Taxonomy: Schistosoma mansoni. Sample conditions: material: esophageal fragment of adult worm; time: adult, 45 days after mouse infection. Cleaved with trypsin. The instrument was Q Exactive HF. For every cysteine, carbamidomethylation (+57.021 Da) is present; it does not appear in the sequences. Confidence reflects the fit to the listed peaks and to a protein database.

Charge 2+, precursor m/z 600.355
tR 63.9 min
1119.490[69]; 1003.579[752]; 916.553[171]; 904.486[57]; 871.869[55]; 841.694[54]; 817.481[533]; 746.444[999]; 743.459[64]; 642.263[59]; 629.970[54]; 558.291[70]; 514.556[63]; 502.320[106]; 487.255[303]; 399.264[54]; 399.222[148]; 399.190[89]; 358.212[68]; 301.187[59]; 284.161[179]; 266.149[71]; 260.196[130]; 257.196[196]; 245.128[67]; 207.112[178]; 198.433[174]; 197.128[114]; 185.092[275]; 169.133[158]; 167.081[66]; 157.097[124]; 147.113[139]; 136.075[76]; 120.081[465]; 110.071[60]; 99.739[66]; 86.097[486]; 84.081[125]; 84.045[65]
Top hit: VPSVAPFLEIK (99%)
Formula: C58H94N12O15
Bond coverage: 7 of 10
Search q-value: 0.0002
Observed mass: 1198.695 Da
Identified fragments: imm. E-H2O (84.05); imm. K-NH3 (84.08); imm. L/I (86.10); imm. F (120.08); y1 (147.11); PS-CO internal (157.10); PS-H2O internal (167.08); a2 (169.13); PS internal (185.09); b2 (197.13); PF internal (245.13); y2 (260.20); b3-H2O (266.15); b3 (284.16); PFL internal (358.21); PFLE internal (487.26); y4 (502.32); y6 (746.44); y7 (817.48); y8 (916.55); y9 (1003.58)